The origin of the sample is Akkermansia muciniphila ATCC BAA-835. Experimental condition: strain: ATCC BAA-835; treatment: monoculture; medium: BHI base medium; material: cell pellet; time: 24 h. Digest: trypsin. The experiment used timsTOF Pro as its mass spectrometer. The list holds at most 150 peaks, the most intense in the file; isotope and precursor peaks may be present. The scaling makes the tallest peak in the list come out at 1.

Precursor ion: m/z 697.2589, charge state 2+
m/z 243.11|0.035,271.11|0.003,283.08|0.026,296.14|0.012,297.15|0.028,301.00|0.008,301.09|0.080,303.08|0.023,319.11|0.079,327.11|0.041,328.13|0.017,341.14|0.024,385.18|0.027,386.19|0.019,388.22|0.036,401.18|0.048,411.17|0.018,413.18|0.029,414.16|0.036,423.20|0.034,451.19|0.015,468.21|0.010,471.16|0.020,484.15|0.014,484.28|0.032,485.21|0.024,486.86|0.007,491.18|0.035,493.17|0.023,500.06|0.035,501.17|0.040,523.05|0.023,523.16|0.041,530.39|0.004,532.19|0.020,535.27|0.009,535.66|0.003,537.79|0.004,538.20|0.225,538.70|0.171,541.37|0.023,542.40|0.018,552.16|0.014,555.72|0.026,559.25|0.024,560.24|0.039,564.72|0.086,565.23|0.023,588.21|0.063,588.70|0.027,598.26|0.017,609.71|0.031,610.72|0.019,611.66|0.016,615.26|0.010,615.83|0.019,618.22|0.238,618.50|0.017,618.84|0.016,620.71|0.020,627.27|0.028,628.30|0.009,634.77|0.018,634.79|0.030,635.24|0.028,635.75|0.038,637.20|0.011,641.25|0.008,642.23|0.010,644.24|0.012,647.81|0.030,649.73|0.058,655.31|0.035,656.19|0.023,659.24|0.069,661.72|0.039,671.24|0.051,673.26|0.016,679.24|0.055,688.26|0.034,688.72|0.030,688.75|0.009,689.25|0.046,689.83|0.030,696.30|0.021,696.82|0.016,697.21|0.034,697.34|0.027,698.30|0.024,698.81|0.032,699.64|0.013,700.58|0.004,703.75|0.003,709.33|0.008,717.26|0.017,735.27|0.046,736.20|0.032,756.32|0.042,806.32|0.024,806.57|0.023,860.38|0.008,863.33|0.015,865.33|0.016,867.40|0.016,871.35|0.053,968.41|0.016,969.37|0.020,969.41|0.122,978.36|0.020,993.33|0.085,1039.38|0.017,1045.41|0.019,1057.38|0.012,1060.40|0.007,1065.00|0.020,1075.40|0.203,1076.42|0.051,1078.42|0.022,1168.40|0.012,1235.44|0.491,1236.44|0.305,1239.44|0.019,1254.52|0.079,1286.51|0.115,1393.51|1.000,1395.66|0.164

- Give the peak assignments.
  243.11 y2 | 401.18 y4 | 735.27 y7 | 806.32 y8 | 863.33 y9 | 978.36 y10 | 1075.40 y11 | 538.20 y11++ | 1235.44 y12 | 618.22 y12++ | 319.11 b3 | 588.21 b6 | 659.24 b7 | 993.33 b10 | 296.14 y3-H2O | 717.26 y7-H2O | 1057.38 y11-H2O | 301.09 b3-H2O | 688.26 precursor-H2O++ | 688.75 precursor-NH3++ | 1393.51 precursor | 538.70 y11++ isotope | 1236.44 y12 isotope

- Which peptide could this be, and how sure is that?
    ASC[Carbamidomethyl]PDGAC[Carbamidomethyl]SSSASH [0.99]

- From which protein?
  Rubrerythrin diiron-binding domain-containing protein (Amuc_2055, B2UP94), residues 101 to 114.

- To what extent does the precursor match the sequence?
  -0.1 ppm, based on a calculated m/z of 697.2590.

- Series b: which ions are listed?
  b3, b6, b7 and b10.

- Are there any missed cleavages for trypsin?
  No missed cleavages.